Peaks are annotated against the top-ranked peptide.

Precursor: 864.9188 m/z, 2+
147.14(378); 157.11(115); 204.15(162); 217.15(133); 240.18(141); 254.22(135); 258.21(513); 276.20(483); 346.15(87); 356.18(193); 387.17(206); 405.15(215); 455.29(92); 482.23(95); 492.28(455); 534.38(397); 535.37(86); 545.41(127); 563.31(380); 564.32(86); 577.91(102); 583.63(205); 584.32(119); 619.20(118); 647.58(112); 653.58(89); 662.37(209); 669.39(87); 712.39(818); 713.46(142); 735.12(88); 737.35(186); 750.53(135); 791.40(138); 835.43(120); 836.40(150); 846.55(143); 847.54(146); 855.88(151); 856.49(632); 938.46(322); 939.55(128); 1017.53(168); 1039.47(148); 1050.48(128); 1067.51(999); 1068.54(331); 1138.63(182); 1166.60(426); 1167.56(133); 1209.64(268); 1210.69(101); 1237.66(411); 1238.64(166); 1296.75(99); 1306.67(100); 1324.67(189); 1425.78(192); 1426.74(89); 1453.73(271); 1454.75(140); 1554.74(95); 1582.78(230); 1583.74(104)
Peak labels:
147.14	y1
254.22	b2
258.21	y2-H2O
276.20	y2
387.17	y3-H2O or y7-H2O²⁺
405.15	y3
482.23	b4
492.28	y4
534.38	b9²⁺
563.31	y5
564.32	y5+i
662.37	y6
712.39	b6
713.46	b6+i
791.40	y7
855.88	precursor-H2O²⁺
938.46	b8
939.55	b8+i
1017.53	y9
1050.48	b9-NH3
1067.51	b9
1068.54	b9+i
1138.63	a10
1166.60	b10
1167.56	b10+i
1209.64	a11
1237.66	b11
1238.64	b11+i
1306.67	b12-H2O
1324.67	b12
1453.73	b13
1454.75	b13+i
1554.74	y14-H2O or a14
1582.78	b14
1583.74	b14+i
Shortlist:
#1 RPEVTEPEEVASEEK - very high
Elemental formula: C72H117N19O30
Monoisotopic mass: 1727.8214 Da
Protein: Monocarboxylate transporter 4 (Slc16a3, P57787)
Protein positions: 419-433
Species: Mus musculus
Measured neutral mass: 1727.823 Da

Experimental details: organism=Mus musculus. Sample conditions: material: pancreatic cancer cells; genotype: wild type (parental); extract: cell surface biotinylation enrichment. Digest: trypsin. The peptide ions were fragmented by HCD; the mass spectrometer was Orbitrap Fusion Lumos. Fragment masses are of low resolution, good to about 0.5 m/z.